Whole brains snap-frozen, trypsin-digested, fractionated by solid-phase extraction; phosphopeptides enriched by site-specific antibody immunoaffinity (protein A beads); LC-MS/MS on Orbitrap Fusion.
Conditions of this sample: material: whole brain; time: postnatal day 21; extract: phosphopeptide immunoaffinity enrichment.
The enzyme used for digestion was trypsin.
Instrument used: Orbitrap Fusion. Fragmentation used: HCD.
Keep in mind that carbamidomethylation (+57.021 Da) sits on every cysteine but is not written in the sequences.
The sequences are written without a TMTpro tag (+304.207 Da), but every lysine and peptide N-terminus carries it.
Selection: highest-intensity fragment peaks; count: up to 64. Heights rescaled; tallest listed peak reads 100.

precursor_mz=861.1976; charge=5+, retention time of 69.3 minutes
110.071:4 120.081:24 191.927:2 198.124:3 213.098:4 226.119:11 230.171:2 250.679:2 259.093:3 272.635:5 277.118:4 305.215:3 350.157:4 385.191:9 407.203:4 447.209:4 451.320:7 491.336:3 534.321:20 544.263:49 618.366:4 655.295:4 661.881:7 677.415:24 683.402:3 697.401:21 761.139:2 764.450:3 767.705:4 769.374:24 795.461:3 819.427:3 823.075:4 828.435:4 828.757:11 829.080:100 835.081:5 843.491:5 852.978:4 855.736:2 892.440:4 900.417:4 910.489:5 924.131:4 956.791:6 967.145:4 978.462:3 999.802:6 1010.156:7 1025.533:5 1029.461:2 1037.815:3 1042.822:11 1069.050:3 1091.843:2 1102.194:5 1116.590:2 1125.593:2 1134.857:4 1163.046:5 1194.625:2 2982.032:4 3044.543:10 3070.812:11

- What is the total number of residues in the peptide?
  34 residues.

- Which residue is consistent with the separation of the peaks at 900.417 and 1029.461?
  The separation is 129.044, consistent with glutamate (E) at residue mass 129.043.

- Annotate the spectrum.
  213.098 -> y2; 350.157 -> y3; 447.209 -> y4; 544.263 -> y5; 272.635 -> y5(2+); 769.374 -> y7; 385.191 -> y7(2+); 900.417 -> y8; 1029.461 -> y9; 534.321 -> b5(2+); 618.366 -> b7(2+); 661.881 -> b8(2+); 697.401 -> b9(2+); 795.461 -> b11(2+); 852.978 -> b12(2+); 910.489 -> b13(2+); 1025.533 -> b15(2+); 1069.050 -> b16(2+); 1125.593 -> b17(2+); 956.791 -> b22(3+); 999.802 -> b23(3+); 1042.822 -> b24(3+); 1091.843 -> b25(3+); 1134.857 -> b26(3+); 655.295 -> y6-17; 1116.590 -> b17-18(2+); 198.124 -> int PQ-28; 226.119 -> int PQ; 259.093 -> int EE; 277.118 -> int EF; 110.071 -> immonium H; 120.081 -> immonium F; 305.215 -> whole tag

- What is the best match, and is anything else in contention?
  GSGEKPASAPVDDTESLHS(+79.97)QGEEEFEMPQPPHGH
Match confidence: fairly confident, 95%
Lower-ranked matches: GSGEKPASAPVDDTES(+79.97)LHSQGEEEFEMPQPPHGH (doubtful, 5%)

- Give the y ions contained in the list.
  y2, y3, y4, y5, y7, y8 and y9.

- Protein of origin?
  TP53-binding protein 1 (Tp53bp1, P70399), residues 1198 to 1231; it is shared, with other genes numbering 1.